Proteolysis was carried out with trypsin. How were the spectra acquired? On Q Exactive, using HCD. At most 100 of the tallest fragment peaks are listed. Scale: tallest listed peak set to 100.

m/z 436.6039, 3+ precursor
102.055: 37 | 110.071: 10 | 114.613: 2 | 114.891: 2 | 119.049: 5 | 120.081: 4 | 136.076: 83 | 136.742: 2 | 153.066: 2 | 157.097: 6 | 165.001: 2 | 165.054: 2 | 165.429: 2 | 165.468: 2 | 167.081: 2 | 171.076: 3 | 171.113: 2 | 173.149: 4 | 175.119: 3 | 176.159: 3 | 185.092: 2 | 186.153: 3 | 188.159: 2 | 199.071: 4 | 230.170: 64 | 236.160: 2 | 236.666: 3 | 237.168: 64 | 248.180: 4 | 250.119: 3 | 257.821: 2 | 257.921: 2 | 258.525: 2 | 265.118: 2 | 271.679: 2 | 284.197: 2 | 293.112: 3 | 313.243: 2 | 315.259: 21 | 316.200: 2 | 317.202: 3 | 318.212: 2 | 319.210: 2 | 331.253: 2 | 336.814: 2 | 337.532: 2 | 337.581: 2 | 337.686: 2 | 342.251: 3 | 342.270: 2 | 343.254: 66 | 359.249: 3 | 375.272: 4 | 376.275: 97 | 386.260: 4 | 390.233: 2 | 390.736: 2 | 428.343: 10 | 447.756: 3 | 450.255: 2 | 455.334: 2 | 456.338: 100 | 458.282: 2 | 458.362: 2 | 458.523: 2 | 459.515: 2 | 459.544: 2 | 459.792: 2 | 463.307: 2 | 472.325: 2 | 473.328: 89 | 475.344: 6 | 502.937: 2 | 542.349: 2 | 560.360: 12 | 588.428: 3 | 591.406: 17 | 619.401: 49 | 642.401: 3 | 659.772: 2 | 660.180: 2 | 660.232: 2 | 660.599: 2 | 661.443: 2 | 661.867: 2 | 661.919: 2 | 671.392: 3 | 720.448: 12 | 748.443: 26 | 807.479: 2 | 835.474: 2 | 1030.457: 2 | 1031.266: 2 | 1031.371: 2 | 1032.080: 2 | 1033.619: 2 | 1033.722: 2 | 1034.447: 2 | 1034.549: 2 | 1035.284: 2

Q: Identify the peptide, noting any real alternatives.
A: [TMT6plex]-LLYESPK[TMT6plex]
Certainty: 95%
Next best: none

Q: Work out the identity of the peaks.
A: 376.275 y1+ +K[TMT6plex] | 473.328 y2+ +P | 237.168 y2++ | 560.360 y3+ +S | 343.254 b1+ +[TMT6plex]-L | 456.338 b2+ +L | 619.401 b3+ +Y | 748.443 b4+ +E | 835.474 b5+ +S | 359.249 y1-NH3+ | 542.349 y3-H2O+ | 271.679 y3-H2O++ | 671.392 y4-H2O+ | 315.259 a1+ | 428.343 a2+ | 591.406 a3+ | 720.448 a4+ | 807.479 a5+ | 157.097 int(SP-CO) | 167.081 int(SP-H2O) | 185.092 int(SP) | 265.118 int(YE-CO) | 293.112 int(YE) | 102.055 imm. E | 136.076 imm. Y | 230.170 whole tag

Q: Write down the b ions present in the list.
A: b1, b2, b3, b4 and b5.

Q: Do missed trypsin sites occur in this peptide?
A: No missed cleavages.

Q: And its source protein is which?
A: Antigen peptide transporter 1 (Tap1, P21958), residues 660 to 666.